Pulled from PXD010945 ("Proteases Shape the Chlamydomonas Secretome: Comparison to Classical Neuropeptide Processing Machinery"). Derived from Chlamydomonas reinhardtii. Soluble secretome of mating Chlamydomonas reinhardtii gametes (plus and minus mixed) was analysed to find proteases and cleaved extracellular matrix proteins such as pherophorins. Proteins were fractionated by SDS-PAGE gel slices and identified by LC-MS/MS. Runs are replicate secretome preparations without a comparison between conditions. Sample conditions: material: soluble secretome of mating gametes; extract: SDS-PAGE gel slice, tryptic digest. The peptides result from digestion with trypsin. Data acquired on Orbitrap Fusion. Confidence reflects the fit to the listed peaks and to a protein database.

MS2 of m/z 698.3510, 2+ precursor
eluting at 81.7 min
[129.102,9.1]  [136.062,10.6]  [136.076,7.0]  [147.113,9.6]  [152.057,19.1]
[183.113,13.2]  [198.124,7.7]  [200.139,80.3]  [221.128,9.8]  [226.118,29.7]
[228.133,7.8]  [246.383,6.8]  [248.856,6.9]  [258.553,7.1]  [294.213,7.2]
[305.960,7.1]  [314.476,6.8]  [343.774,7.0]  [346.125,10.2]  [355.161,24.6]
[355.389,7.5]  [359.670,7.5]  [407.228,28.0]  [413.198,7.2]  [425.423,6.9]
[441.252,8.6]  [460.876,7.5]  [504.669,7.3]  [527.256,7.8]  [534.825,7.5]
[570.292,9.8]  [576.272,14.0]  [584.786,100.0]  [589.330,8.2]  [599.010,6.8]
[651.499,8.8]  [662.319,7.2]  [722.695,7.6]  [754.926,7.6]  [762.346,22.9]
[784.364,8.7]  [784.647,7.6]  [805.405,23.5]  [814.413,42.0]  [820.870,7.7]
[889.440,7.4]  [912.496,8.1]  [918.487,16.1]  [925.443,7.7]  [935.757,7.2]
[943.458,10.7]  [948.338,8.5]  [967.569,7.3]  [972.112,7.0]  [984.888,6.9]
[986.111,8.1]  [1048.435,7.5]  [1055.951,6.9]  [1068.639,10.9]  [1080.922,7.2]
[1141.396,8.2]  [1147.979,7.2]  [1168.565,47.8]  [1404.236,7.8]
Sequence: NLPQEPFYPYK
P(correct): 99%
Alternatives: none found
Modified residues: none | Chemical formula: C68H94N14O18 | Theoretical neutral mass: 1394.6871 Da | Matched intensity: 55% | Bonds covered: 6 of 10 | From protein: Peptidase C1A papain C-terminal domain-containing protein (CHLRE_02g095087v5, A0A2K3E1P5) | Residues: 294-304 | Protein's organism: Chlamydomonas reinhardtii | Order taken from the database: N1-L2, P3-Q4, P6-F7, P9-Y10
Annotated peaks: y1-H2O = 129.102, imm Y = 136.076, y1 = 147.113, int PQ-CO = 198.124, a2 = 200.139, int PQ = 226.118, b2 = 228.133, int PQE = 355.161, y3 = 407.228, y8-H2O 2+ = 527.256, y4 = 570.292, y9-NH3 2+ = 576.272, y9 2+ = 584.786, b6-NH3 = 662.319, int PQEPFY = 762.346, y6 = 814.413, y7-H2O = 925.443, y7 = 943.458, y9 = 1168.565